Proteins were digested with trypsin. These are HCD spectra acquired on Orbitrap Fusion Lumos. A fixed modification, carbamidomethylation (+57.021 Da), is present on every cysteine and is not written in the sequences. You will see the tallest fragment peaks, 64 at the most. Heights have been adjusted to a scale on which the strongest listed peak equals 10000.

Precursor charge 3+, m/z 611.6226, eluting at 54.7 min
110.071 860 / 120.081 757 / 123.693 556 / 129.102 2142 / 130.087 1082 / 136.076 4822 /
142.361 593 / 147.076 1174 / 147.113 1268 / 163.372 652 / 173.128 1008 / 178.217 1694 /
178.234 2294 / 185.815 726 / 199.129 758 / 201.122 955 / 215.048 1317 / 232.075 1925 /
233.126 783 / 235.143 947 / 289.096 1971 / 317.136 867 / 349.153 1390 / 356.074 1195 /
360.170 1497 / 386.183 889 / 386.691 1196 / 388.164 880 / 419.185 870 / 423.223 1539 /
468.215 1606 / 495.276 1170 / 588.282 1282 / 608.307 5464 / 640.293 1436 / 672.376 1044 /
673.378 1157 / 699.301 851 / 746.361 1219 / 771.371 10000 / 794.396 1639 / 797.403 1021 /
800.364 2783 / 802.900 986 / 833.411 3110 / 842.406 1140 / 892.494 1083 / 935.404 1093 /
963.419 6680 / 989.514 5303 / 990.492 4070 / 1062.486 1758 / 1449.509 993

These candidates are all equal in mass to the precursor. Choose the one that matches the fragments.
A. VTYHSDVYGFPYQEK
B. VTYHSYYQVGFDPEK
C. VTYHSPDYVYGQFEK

Answer: C
Ion types: b and y; matched: 3 for A, 3 for B and 10 for C.

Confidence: 0.99
Peak annotations: 771.371 (y6), 963.419 (b8), 608.307 (y5), 136.076 (Y immonium), 800.364 (b7), 129.102 (y1-H2O), 1062.486 (b9), 423.223 (y3), 349.153 (internal YGQ), 588.282 (b5), 147.113 (y1), 130.087 (y1-NH3), 173.128 (a2), 201.122 (b2), 386.183 (y6++), 388.164 (internal YHS), 110.071 (H immonium), 120.081 (F immonium)